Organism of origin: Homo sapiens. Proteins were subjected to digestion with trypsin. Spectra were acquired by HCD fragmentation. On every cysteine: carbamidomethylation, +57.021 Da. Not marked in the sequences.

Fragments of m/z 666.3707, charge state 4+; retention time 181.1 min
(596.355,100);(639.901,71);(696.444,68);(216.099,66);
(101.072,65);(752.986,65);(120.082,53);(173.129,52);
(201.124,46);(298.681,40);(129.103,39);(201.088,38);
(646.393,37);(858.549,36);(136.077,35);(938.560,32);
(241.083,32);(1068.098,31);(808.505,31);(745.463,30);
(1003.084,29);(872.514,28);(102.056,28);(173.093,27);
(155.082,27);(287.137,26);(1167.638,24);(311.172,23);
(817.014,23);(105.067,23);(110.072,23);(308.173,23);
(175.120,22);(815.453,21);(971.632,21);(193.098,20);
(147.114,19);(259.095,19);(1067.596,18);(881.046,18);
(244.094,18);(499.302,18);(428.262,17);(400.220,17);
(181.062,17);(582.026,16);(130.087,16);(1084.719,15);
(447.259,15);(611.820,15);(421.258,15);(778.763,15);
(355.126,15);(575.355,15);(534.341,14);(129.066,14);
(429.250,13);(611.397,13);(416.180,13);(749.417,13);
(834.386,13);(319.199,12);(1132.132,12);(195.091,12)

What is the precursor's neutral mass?
2661.454 Da, from (m/z − 1.00728) × 4.

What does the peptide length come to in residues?
Length: 24 residues.

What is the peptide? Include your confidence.
ISQAEEEDQQLLGHLLLVAKQTAK [high]

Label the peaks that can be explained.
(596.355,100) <unassigned>;(639.901,71) <y12++>;(696.444,68) <y13++>;(216.099,66) <int(SQ)>;
(101.072,65) <imm(Q)>;(752.986,65) <y14++>;(120.082,53) <unassigned>;(173.129,52) <a2>;
(201.124,46) <b2>;(298.681,40) <unassigned>;(129.103,39) <y1-H2O>;(201.088,38) <int(AE)>;
(646.393,37) <y6>;(858.549,36) <y8>;(136.077,35) <unassigned>;(938.560,32) <y17++>;
(241.083,32) <int(EE-H2O)>;(1068.098,31) <y19++ iso1>;(808.505,31) <y15-NH3++>;(745.463,30) <y7>;
(1003.084,29) <y18++>;(872.514,28) <unassigned>;(102.056,28) <imm(E)>;(173.093,27) <int(TA)>;
(155.082,27) <int(TA-H2O)>;(287.137,26) <int(SQA)>;(1167.638,24) <y21++>;(311.172,23) <b3-H2O>;
(817.014,23) <y15++>;(105.067,23) <unassigned>;(110.072,23) <imm(H)>;(308.173,23) <int(LGH)>;
(175.120,22) <unassigned>;(815.453,21) <unassigned>;(971.632,21) <y9>;(193.098,20) <unassigned>;
(147.114,19) <y1>;(259.095,19) <int(EE)>;(1067.596,18) <y19++>;(881.046,18) <y16++>;
(244.094,18) <int(DQ)>;(499.302,18) <unassigned>;(428.262,17) <unassigned>;(400.220,17) <b4>;
(181.062,17) <unassigned>;(582.026,16) <unassigned>;(130.087,16) <y1-NH3>;(1084.719,15) <y10>;
(447.259,15) <y4>;(611.820,15) <unassigned>;(421.258,15) <y8-NH3++>;(778.763,15) <y21+++>;
(355.126,15) <unassigned>;(575.355,15) <y5>;(534.341,14) <y10-NH3++>;(129.066,14) <unassigned>;
(429.250,13) <y4-H2O>;(611.397,13) <y11++>;(416.180,13) <int(SQAE)>;(749.417,13) <unassigned>;
(834.386,13) <unassigned>;(319.199,12) <y3>;(1132.132,12) <y20++>;(195.091,12) <unassigned>

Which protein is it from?
Adenosine 5'-monophosphoramidase HINT2 (HINT2, Q9BX68), residues 100 to 123.